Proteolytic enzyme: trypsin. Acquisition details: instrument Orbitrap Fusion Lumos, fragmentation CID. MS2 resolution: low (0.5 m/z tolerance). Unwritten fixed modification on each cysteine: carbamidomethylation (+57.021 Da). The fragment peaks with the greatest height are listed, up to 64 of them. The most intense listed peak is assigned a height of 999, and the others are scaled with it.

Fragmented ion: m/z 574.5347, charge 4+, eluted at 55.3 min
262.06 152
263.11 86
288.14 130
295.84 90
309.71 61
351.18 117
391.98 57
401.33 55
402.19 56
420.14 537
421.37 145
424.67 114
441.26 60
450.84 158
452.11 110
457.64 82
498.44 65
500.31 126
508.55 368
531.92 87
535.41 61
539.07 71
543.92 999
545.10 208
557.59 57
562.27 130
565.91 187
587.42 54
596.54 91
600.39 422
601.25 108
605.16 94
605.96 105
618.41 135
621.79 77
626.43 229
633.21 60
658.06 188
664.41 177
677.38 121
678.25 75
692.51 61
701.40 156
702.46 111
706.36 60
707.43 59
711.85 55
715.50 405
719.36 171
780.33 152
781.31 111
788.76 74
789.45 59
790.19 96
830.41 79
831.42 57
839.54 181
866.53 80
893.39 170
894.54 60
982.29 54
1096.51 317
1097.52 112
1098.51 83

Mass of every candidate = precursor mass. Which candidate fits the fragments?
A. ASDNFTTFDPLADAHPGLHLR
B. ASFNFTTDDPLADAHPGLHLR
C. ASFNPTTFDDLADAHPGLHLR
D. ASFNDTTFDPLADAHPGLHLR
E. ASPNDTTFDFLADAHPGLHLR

The answer is C. The b and y ions that match come to 13 for A, 12 for B, 18 for C, 16 for D and 8 for E.

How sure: 99%
Peak annotations: {"y10^2": 543.92, "b4": 420.14, "y11^2": 600.39, "y13^2": 715.50, "y9^2": 508.55, "b10": 1096.51, "y12^2": 658.06, "y15^2": 839.54, "b7": 719.36, "y8^2": 450.84, "b7-H2O": 701.40, "b6": 618.41, "y2": 288.14, "b5-NH3": 500.31, "b10+i": 1097.52, "b11^2": 605.16, "b11-H2O^2": 596.54, "b8": 866.53, "y15-H2O^2": 830.41, "y6": 692.51, "y13-H2O^2": 706.36, "b4-H2O": 402.19}